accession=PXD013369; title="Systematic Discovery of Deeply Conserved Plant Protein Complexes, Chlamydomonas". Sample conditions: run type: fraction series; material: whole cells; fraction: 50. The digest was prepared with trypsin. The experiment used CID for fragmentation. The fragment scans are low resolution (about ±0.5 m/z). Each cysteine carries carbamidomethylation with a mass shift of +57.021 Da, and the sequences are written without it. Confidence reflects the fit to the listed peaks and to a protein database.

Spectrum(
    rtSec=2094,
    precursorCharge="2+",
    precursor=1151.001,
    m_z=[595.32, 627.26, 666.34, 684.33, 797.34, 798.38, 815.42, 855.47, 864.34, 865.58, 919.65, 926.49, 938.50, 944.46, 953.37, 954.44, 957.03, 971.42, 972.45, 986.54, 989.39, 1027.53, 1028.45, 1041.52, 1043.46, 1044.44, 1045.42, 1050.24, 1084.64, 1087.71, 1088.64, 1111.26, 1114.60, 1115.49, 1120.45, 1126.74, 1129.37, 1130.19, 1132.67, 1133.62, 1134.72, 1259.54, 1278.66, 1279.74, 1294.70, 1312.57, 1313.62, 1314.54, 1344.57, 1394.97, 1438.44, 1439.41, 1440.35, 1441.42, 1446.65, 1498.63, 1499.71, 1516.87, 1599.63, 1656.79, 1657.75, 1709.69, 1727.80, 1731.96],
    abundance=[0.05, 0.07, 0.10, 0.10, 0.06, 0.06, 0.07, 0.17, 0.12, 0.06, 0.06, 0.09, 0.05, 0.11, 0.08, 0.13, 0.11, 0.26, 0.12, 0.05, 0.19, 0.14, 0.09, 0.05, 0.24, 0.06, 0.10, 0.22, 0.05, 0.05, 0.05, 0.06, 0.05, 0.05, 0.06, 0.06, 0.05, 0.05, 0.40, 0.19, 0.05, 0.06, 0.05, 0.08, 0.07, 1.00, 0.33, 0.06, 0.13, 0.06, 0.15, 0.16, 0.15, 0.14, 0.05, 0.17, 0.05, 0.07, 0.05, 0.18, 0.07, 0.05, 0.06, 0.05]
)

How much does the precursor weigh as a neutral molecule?
2299.987 Da, calculated as (m/z − 1.00728) × 2.

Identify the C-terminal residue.
The residue is arginine (R).

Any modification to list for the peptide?
No, nothing to report.

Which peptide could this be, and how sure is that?
TTWGQAGTGEPGDGMGGGGGGPGPSR (confidence 0.99)

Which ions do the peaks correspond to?
m/z 666.34: y(8)-H2O
m/z 684.33: y(8) or b(7)-H2O
m/z 798.38: y(10)
m/z 855.47: y(11)
m/z 864.34: y(21) 2+
m/z 957.03: y(23) 2+
m/z 971.42: b(10)-H2O
m/z 986.54: y(12)
m/z 989.39: b(10)
m/z 1043.46: y(13)
m/z 1044.44: y(13) M+1
m/z 1050.24: y(24) 2+
m/z 1294.70: y(16)-H2O
m/z 1312.57: y(16)
m/z 1313.62: y(16) M+1
m/z 1446.65: b(15)
m/z 1498.63: y(18)
m/z 1499.71: y(18) M+1
m/z 1656.79: y(20)
m/z 1709.69: y(21)-H2O
m/z 1727.80: y(21)

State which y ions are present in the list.
y10, y11, y12, y13, y16, y18, y20, y21, y23 and y24.

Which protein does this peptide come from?
G10 protein (CHLRE_10g442400v5, A0A2K3DAL7), residues 174 to 199.

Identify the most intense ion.
m/z 1312.57, ion y(16), the last 16 residues (PGDGMGGGGGGPGPSR), charge 1+.